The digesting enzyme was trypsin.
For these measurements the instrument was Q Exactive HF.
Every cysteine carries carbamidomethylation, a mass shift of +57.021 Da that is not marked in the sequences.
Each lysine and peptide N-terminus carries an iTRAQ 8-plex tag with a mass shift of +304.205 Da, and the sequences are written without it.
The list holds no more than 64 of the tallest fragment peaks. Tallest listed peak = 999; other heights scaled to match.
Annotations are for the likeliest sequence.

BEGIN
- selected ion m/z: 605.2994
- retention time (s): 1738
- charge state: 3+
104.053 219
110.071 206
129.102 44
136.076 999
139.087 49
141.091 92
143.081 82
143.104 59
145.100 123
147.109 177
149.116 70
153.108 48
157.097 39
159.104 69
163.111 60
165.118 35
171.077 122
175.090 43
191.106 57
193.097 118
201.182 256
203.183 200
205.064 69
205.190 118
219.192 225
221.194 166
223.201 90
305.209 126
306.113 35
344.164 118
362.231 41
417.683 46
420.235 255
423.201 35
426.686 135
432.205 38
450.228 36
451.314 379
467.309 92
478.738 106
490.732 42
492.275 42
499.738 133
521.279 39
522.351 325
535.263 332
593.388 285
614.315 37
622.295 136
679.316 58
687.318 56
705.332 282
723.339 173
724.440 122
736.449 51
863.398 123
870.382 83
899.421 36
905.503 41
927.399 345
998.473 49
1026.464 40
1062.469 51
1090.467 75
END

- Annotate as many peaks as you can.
  451.314 (y1); 522.351 (y2); 593.388 (y3); 724.440 (y4); 420.235 (b1); 535.263 (b2); 622.295 (b3); 723.339 (b4); 870.382 (b5); 927.399 (b6); 1090.467 (b7); 705.332 (b4-H2O); 863.398 (b6-CH4SO); 1026.464 (b7-CH4SO); 1062.469 (a7); 143.081 (internal AA); 205.064 (internal M[Oxidation]G); 104.053 (M immonium); 136.076 (Y immonium); 305.209 (whole tag)

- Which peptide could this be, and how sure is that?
  DN[Deamidated]STM[Oxidation]GYMAAK (secure)

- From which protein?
  Histidine kinase/HSP90-like ATPase domain-containing protein (A0A8C2PHA7), residues 724 to 734; the same sequence is also encoded elsewhere (other genes: 5).